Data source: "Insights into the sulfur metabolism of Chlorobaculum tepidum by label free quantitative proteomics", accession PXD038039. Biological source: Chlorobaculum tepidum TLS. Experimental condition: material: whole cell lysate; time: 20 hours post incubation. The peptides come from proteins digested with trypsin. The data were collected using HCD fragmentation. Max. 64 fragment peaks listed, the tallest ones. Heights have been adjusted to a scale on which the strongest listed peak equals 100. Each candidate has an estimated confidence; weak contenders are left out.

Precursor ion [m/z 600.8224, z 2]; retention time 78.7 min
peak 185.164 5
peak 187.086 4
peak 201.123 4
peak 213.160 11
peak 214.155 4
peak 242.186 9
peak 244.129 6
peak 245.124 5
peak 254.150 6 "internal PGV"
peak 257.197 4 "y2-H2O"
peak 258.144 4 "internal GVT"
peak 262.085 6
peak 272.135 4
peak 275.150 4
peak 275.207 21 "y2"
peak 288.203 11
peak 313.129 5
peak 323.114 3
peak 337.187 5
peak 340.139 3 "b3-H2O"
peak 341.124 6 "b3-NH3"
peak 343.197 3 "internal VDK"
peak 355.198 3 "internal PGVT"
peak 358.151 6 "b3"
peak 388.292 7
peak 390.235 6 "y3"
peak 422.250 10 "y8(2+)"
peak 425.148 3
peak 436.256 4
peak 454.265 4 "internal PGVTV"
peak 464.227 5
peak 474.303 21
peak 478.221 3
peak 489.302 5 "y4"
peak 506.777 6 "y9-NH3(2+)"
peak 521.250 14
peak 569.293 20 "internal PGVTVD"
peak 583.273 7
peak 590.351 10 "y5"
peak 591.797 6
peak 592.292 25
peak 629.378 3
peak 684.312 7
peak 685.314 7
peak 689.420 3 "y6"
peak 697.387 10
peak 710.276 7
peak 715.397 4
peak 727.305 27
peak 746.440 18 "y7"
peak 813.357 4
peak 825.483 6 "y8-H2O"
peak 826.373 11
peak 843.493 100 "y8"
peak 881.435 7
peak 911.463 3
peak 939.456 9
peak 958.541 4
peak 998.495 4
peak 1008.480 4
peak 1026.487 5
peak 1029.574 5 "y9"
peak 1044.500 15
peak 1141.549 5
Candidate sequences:
  GNWPGVTVDKK, probability 99%
PTMs: none; Calculated mass: 1199.6299 Da; Mass error: +0.3 ppm; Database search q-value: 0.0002; Protein match: Ferrous iron transport protein B (feoB-1, Q8KBP3); Location: 48-58; Taxon: Chlorobaculum tepidum; Neutral mass: 1199.630 Da